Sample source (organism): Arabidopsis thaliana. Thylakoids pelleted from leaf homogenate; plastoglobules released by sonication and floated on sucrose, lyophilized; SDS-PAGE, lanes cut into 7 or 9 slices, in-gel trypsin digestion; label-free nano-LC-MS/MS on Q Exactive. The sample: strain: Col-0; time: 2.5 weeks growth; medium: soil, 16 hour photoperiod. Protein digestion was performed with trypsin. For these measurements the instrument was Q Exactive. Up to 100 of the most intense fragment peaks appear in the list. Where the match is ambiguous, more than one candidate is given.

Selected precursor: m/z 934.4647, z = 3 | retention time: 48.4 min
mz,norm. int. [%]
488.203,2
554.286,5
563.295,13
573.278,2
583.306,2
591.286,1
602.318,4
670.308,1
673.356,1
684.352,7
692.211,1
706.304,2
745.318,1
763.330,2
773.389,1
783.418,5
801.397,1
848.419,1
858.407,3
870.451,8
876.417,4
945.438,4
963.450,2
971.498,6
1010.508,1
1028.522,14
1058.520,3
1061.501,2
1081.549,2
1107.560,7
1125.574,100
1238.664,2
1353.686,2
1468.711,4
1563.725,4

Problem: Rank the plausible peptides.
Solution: AAFDSVDGISIGSLDDIPGTSVTNFFR, probability 99%

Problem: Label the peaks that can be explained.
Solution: 1125.574: y10 | 1028.522: y9 | 563.295: y10^2+ | 870.451: y7 | 1107.560: y10-H2O | 684.352: y5 | 971.498: y8 | 554.286: y10-H2O^2+ | 783.418: y6 | 876.417: b9 | 1468.711: y13 | 1563.725: b16 | 945.438: b10-H2O | 858.407: b9-H2O | 1058.520: b11-H2O | 1353.686: y12 | 1238.664: y11 | 763.330: b8 | 573.278: b6-H2O | 583.306: y4 | 706.304: b7 | 963.450: b10 | 848.419: a9 | 1010.508: y9-H2O | 745.318: b8-H2O | 591.286: b6

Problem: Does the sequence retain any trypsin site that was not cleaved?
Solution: The peptide contains none.

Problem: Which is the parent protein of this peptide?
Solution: Protein LPA3 (LPA3, Q8H0W0), residues 140 to 166 (not unique: other genes encoding it, 1).

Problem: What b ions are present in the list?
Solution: b6, b7, b8, b9, b10 and b16.

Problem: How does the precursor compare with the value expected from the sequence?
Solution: From the calculated m/z, 934.4591, an error of +6.0 ppm follows.